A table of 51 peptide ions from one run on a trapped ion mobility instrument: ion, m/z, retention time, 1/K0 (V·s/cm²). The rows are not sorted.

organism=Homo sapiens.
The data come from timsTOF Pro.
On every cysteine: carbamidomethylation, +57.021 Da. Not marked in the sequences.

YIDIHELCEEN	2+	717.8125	55.0	0.968
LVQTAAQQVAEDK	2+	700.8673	32.5	0.990
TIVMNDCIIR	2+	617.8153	52.2	0.905
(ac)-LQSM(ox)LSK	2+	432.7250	25.7	0.781
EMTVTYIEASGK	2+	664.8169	46.1	0.965
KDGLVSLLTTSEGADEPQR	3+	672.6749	59.0	0.839
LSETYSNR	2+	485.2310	17.6	0.830
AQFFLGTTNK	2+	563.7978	47.2	0.888
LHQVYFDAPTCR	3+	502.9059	39.9	0.784
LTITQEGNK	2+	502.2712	23.4	0.820
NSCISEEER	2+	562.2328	16.2	0.873
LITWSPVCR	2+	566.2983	54.7	0.878
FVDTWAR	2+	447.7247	47.9	0.795
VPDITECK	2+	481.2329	29.3	0.820
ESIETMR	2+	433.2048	24.3	0.785
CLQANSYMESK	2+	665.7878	32.1	0.963
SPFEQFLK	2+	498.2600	60.7	0.835
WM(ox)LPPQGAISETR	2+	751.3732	56.2	0.994
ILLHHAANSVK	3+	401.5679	16.9	0.785
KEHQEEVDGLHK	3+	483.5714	4.0	0.769
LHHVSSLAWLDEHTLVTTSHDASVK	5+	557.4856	54.1	0.865
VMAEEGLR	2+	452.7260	27.2	0.832
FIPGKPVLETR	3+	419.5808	39.9	0.805
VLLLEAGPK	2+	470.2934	49.5	0.831
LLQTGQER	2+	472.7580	18.2	0.798
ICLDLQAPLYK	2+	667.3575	69.8	0.973
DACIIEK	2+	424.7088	26.5	0.775
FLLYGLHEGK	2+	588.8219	51.0	0.957
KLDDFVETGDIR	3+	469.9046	49.7	0.768
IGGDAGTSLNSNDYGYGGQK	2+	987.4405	41.5	1.120
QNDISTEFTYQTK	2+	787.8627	46.3	1.035
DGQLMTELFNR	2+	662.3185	72.5	0.944
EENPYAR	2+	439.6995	14.9	0.810
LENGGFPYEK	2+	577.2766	38.1	0.886
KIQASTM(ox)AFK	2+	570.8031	21.6	0.900
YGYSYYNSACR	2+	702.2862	35.0	0.960
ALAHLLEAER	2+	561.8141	37.8	0.907
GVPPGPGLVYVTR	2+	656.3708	56.0	0.945
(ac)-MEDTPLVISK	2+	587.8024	69.5	0.937
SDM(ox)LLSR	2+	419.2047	25.2	0.771
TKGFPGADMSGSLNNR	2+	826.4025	53.8	1.057
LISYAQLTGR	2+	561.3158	51.6	0.876
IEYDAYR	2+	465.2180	31.2	0.820
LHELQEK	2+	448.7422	4.0	0.804
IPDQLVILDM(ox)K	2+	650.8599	64.4	0.953
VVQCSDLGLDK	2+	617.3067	37.8	0.931
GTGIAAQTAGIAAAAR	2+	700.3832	44.8	0.970
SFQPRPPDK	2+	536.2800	22.2	0.850
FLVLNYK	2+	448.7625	55.2	0.793
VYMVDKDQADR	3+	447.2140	24.9	0.780
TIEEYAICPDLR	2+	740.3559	59.0	0.995